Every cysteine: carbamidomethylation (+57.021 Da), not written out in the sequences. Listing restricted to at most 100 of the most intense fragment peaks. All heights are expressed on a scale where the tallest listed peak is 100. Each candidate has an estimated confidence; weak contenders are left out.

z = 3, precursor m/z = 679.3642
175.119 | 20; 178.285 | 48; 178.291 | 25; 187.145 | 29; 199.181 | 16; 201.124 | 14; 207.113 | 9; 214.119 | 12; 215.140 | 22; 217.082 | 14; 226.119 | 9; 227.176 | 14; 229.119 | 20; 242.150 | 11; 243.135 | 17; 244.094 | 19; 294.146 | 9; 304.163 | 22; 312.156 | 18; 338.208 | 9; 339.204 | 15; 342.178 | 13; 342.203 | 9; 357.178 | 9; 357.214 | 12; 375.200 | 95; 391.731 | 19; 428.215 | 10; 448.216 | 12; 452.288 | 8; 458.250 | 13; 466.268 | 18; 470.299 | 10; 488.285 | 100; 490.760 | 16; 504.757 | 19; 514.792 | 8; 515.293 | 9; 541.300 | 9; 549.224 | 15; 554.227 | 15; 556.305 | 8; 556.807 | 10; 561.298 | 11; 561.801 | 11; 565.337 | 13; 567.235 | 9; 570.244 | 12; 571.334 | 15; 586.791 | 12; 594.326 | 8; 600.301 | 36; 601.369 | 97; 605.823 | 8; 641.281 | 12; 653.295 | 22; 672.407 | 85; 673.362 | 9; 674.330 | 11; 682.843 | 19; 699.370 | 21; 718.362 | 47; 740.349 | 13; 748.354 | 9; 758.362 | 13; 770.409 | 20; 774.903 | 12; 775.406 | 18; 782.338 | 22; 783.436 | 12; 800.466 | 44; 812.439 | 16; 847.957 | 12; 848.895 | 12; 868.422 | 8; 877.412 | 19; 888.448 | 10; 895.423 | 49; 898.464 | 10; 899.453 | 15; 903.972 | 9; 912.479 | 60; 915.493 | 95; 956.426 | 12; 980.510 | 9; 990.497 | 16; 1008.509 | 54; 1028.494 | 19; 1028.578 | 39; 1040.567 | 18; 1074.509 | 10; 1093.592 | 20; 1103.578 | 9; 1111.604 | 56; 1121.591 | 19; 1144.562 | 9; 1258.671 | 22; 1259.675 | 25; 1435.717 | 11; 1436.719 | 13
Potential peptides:
- FSEW[+3.9949]VELLLDQALLAER (strong)
Modified residues: oxidation to kynurenine on W4; Formula: C93H146N22O29; Intensity explained: 54%; From protein: Chaperone protein HtpG (htpG, P0A6Z5); Location: 589-605; Neutral mass: 2035.071 Da; Stretches of unproven order: F1-W4
Matched peaks: 175.119 [y1], 199.181 [internal LL-CO], 201.124 [internal VE-CO], 207.113 [a2], 215.140 [internal EL-CO], 217.082 [internal SE], 227.176 [internal LL], 229.119 [internal VE], 243.135 [internal EL], 244.094 [internal DQ], 304.163 [y2], 342.203 [internal VEL], 357.178 [internal LDQ], 375.200 [y3], 391.731 [y7-H2O^2], 428.215 [internal LDQA], 458.250 [y8^2], 488.285 [y4], 514.792 [y9^2], 515.293 [y9^2 M+1], 554.227 [b4], 571.334 [y10^2], 601.369 [y5], 653.295 [b5], 672.407 [y6], 673.362 [precursor-H2O^3], 782.338 [b6], 783.436 [y7-NH3], 800.466 [y7], 877.412 [b7-H2O], 895.423 [b7], 898.464 [y8-NH3], 915.493 [y8], 980.510 [a8], 990.497 [b8-H2O], 1008.509 [b8], 1028.578 [y9], 1093.592 [a9], 1103.578 [b9-H2O], 1121.591 [b9], 1435.717 [b12], 1436.719 [b12 M+1]

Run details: Source organism: Escherichia coli. Sample conditions: fraction: peptide SEC fraction 9. The sample was digested using trypsin. MS instrument: Orbitrap Fusion Lumos | fragmentation: HCD.